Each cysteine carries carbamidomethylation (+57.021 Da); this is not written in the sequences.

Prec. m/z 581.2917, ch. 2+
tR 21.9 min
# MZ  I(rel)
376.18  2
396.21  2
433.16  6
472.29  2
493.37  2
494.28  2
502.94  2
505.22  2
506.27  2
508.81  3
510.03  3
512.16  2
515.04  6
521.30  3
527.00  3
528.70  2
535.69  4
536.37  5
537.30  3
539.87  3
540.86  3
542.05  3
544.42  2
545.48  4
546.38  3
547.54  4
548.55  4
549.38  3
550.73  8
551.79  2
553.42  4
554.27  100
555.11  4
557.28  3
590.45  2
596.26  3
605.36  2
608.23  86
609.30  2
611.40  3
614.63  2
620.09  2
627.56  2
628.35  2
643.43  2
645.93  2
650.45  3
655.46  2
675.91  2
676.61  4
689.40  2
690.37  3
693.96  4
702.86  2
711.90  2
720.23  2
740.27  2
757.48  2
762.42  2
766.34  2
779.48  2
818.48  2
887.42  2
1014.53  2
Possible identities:
- [Formyl]-NPRPDPGPAGR (0.65)
Peak annotations: 396.21 (b3+) | 554.27 (y6+) | 555.11 (y6+ 13C) | 608.23 (b5+) | 609.30 (b5+ 13C)

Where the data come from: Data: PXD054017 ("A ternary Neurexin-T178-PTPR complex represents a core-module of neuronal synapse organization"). Species listed for the study: Mus musculus and Rattus norvegicus. Recorded for this sample: material: brain membrane fraction; treatment: affinity purification with anti-GBRA1; method: Orbitrap Elite, CID top10. The digest was prepared with trypsin. Fragment masses are of low resolution, good to about 0.5 m/z.